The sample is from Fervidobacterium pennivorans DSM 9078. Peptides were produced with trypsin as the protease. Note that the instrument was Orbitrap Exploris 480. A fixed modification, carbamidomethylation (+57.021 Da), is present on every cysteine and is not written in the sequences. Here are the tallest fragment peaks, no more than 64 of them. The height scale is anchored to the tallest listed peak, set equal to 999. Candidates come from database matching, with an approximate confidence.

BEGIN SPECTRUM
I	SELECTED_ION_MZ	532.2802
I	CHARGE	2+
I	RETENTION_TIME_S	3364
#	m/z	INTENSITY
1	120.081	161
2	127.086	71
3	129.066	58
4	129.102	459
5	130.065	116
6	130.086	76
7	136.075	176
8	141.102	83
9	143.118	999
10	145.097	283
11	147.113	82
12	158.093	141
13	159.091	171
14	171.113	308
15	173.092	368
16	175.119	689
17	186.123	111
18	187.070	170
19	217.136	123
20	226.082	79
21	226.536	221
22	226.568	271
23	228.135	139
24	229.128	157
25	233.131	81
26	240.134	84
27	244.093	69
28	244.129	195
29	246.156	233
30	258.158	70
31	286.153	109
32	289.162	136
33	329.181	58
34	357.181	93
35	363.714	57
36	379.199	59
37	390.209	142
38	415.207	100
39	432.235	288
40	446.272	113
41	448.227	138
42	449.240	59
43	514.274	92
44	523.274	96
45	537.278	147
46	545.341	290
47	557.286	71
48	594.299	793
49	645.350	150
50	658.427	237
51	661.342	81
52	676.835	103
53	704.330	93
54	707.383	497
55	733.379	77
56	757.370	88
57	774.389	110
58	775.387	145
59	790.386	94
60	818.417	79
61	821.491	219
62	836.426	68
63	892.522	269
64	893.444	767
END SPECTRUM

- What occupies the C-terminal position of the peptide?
  Residue: arginine (R).

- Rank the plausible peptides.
  GIGELGFTGGR (near certain, 99%)

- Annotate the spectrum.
  m/z 120.081: imm(F)
m/z 143.118: a2
m/z 158.093: y1-17
m/z 171.113: b2
m/z 175.119: y1
m/z 187.070: internal GE
m/z 228.135: b3
m/z 289.162: y3
m/z 329.181: a4
m/z 357.181: b4
m/z 390.209: y4
m/z 523.274: precursor-18^2
m/z 537.278: y5
m/z 594.299: y6
m/z 707.383: y7
m/z 818.417: y8-18
m/z 836.426: y8
m/z 893.444: y9
Probable co-eluting peptide: TAAYIVAISR (2+), giving b2 173.092, b3 244.129, y4 446.272, y5 545.341, y6 658.427, y7 821.491, y8 892.522